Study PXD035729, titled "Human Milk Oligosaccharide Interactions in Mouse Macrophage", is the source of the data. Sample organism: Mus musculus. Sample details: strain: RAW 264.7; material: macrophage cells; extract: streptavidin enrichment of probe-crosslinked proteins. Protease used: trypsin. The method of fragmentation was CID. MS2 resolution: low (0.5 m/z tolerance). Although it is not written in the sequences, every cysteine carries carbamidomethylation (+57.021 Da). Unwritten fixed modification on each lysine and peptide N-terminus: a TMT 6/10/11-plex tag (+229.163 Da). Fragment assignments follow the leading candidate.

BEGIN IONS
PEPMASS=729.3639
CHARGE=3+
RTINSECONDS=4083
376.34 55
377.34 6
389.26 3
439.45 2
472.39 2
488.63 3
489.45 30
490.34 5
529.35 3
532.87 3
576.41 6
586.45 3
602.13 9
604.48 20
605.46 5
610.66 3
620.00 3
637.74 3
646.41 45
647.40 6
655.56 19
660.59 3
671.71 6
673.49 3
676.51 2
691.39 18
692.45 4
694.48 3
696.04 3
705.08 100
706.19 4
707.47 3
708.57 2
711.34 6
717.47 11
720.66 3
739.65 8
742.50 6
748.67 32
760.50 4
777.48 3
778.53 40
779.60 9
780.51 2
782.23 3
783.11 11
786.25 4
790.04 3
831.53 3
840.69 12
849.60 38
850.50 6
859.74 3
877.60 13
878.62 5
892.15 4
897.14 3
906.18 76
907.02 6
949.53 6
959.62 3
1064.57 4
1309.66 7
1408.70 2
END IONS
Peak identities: y1 at 376.34, y2 at 489.45, y3 at 604.48, y4 at 691.39, y5 at 778.53, y6 at 877.60, y6^2 at 439.45, b3 at 529.35, b6 at 949.53, b7 at 1064.57, b8^2 at 576.41, b10 at 1309.66, b10^2 at 655.56, b11 at 1408.70, b11^2 at 705.08, b12^2 at 748.67, b14^2 at 849.60, b15^2 at 906.18, y3-H2O at 586.45, y4-H2O at 673.49, y5-H2O at 760.50, b10-H2O^2 at 646.41, b13-H2O^2 at 783.11, b14-H2O^2 at 840.69, y1 M+1 at 377.34, y2 M+1 at 490.34, y3 M+1 at 605.46, y4 M+1 at 692.45, y5 M+1 at 779.60, y6 M+1 at 878.62
Interpretation: NQGPCYDSSAVSSDIK
Chance of being right: 0.99
PTMs: only the fixed ones
Elemental formula: C86[13C]8H150N22[15N]2O33S
Error: -1.3 ppm
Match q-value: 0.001
Residues the ladder does not order: N1-G3, P4-Y6, S9-A10